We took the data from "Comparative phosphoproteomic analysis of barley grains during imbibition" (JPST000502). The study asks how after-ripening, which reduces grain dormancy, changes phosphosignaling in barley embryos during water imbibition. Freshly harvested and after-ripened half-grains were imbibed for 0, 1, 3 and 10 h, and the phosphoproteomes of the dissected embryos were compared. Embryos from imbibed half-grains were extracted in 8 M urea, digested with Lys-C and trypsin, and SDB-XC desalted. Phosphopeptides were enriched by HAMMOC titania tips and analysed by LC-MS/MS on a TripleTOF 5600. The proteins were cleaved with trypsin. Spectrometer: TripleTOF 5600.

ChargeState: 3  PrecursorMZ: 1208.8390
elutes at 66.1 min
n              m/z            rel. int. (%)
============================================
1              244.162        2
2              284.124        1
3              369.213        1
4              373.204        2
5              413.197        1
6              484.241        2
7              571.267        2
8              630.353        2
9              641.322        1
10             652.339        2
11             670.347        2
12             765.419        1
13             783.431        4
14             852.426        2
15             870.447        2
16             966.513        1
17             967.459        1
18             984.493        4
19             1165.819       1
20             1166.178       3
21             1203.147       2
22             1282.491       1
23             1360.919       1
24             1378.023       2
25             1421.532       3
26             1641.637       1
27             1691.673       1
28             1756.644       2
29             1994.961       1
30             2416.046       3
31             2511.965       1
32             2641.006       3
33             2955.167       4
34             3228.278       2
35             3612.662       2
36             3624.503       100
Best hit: APDLSSVISNPEASTAAQEDDEDC[Glutathione]DETGVEPK
ID confidence: 0.35
Not ruled out: something unlisted (prob. 0.65)
Labelled peaks: y2 (244.162), y3 (373.204), y6 (630.353), y9 (1282.491), y13 (1756.644), y22 (2641.006), y23^2 (1378.023), y24^2 (1421.532), y25 (2955.167), y28 (3228.278), b3 (284.124), b5 (484.241), b6 (571.267), b7 (670.347), b8 (783.431), b9 (870.447), b10 (984.493), b7-H2O (652.339), b8-H2O (765.419), b10-NH3 (967.459), p-NH3^3 (1203.147), p (3624.503)